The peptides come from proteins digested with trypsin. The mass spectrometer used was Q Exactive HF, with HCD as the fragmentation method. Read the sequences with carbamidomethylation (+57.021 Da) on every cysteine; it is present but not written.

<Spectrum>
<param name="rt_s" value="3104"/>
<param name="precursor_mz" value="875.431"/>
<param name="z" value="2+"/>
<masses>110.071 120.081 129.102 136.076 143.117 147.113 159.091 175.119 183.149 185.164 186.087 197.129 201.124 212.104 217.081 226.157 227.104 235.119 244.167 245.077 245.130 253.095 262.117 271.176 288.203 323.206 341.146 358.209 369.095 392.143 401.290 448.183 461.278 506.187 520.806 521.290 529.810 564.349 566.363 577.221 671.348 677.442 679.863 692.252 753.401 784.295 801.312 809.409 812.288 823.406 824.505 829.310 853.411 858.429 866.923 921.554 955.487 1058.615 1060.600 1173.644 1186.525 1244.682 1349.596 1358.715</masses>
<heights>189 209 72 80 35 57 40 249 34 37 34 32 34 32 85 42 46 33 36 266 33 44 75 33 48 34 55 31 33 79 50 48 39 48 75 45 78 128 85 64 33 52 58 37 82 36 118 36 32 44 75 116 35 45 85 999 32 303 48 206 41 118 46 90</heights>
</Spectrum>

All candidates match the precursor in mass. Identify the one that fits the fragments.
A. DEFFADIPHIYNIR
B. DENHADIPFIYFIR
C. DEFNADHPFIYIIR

Answer C: DEFNADHPFIYIIR. Matches among the b and y ions: 7 for A, 4 for B and 23 for C.

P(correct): 99%
Annotation:
imm. H	110.07
imm. F	120.08
imm. Y	136.08
y1	175.12
int NA	186.09
a2	217.08
int HP	235.12
b2	245.08
int PF	245.13
int DH	253.10
int FN	262.12
y2-NH3	271.18
y2	288.20
int PFI	358.21
b3	392.14
y3	401.29
int FNAD	448.18
y7 2+	461.28
b4	506.19
y8-NH3 2+	521.29
y8 2+	529.81
y4	564.35
b5	577.22
y11-NH3 2+	671.35
y5	677.44
y11 2+	679.86
b6	692.25
y12 2+	753.40
a7	801.31
y13-NH3 2+	809.41
b7-NH3	812.29
y6	824.51
b7	829.31
precursor-NH3 2+	866.92
y7	921.55
y8	1058.62
y9	1173.64
b10	1186.53
y10	1244.68
b11	1349.60
y11	1358.72